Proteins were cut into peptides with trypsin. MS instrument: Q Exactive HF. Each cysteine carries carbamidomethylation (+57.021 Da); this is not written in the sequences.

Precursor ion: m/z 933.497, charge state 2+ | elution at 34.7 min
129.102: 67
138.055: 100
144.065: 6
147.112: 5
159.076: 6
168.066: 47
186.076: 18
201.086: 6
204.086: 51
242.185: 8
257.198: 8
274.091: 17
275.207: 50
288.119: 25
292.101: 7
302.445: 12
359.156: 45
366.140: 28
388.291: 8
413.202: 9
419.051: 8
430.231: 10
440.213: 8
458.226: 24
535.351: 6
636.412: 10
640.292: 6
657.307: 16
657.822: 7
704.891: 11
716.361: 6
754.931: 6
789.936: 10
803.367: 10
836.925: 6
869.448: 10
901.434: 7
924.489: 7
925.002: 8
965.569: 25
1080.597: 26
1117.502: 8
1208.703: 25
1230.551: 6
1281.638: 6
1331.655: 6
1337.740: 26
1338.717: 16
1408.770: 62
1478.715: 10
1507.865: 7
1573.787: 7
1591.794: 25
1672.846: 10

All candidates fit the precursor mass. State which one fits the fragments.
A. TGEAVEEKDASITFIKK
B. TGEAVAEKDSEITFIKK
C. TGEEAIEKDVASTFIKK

B, TGEAVAEKDSEITFIKK. The number of matched b and y ions is 17 for A, 22 for B and 11 for C.

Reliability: almost certain, 99%
Fragment matches: y1-H2O+ at 129.102 | y1+ at 147.112 | b2+ at 159.076 | EA internal at 201.086 | IK internal at 242.185 | y2-H2O+ at 257.198 | y2+ at 275.207 | b3+ at 288.119 | b4+ at 359.156 | y3+ at 388.291 | a5+ at 430.231 | b5-H2O+ at 440.213 | b5+ at 458.226 | y4+ at 535.351 | y5+ at 636.412 | b7-H2O+ at 640.292 | b13-H2O++ at 657.307 | y12++ at 704.891 | y14++ at 789.936 | b9+ at 901.434 | p-H2O++ at 924.489 | y8+ at 965.569 | y9+ at 1080.597 | b11+ at 1117.502 | y10+ at 1208.703 | b13+ at 1331.655 | y11+ at 1337.740 | y12+ at 1408.770 | b14+ at 1478.715 | y13+ at 1507.865 | b15-H2O+ at 1573.787 | b15+ at 1591.794